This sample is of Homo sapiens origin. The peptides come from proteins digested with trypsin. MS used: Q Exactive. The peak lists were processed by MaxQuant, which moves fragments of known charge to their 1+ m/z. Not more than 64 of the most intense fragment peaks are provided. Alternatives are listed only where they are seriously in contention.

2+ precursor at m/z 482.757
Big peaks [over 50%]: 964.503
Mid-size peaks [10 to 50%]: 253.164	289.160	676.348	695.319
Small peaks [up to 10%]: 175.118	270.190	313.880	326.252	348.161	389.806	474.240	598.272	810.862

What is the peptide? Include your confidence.
LRPHGDNR
Confidence in the match: 99%
Other candidates: -

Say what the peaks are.
175.12: y1, 253.16: b2-NH3, 270.19: b2, 289.16: y2, 348.16: y6²⁺, 474.24: precursor-NH3²⁺, 598.27: y5, 676.35: b6, 695.32: y6, 964.50: precursor

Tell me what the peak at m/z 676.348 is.
m/z 676.348: b6, the first 6 residues (LRPHGD), charge 1+.

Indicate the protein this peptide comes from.
Transcriptional repressor p66-beta (GATAD2B, Q8WXI9), residues 83 to 90.

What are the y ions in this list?
y1, y2, y5 and y6.

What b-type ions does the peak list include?
b2 and b6.